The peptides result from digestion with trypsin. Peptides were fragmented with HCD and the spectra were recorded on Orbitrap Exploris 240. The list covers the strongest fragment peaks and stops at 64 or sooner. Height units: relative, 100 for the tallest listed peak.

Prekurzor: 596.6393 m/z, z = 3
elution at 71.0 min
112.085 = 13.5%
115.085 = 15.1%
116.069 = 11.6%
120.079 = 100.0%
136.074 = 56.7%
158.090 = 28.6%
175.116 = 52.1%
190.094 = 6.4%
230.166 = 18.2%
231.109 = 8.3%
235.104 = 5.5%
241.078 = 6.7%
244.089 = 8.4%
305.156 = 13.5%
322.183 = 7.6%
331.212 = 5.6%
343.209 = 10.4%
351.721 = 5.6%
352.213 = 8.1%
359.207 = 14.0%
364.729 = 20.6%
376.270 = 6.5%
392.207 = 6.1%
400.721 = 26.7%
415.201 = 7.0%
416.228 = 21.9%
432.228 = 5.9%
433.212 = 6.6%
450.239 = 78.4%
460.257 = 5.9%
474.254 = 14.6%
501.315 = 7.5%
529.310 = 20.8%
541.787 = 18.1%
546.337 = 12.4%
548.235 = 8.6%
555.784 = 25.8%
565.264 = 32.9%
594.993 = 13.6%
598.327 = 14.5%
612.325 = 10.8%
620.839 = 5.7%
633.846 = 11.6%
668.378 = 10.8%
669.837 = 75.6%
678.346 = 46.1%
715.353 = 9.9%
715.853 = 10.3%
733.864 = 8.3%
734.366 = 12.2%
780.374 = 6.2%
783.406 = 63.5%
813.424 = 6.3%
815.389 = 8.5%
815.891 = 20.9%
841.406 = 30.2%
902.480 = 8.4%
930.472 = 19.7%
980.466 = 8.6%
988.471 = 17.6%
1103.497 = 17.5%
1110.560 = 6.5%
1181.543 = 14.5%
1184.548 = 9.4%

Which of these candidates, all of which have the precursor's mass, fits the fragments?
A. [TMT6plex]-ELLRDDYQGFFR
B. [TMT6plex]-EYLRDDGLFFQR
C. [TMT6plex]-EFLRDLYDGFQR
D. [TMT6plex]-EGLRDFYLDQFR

Answer D: [TMT6plex]-EGLRDFYLDQFR. The b and y ion matches total 5 for A, 5 for B, 5 for C and 20 for D.

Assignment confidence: 99%
Assignments:
immonium R-NH3 112.085
immonium F 120.079
immonium Y 136.074
y1-NH3 158.090
y1 175.116
whole tag 230.166
internal DQ 244.089
y2-NH3 305.156
y2 322.183
a1 331.212
b4 2+ 343.209
b1 359.207
b5-NH3 2+ 392.207
b5 2+ 400.721
b2 416.228
y3-H2O 432.228
y3-NH3 433.212
y3 450.239
b6 2+ 474.254
a3 501.315
b3 529.310
y4-NH3 548.235
b7 2+ 555.784
y4 565.264
b8 2+ 612.325
b4-NH3 668.378
b9 2+ 669.837
y5 678.346
y11 2+ 715.353
y11 2+ 13C 715.853
b10 2+ 733.864
b10 2+ 13C 734.366
b5-NH3 783.406
y6 841.406
b6-NH3 930.472
y7 988.471
y8 1103.497
b7 1110.560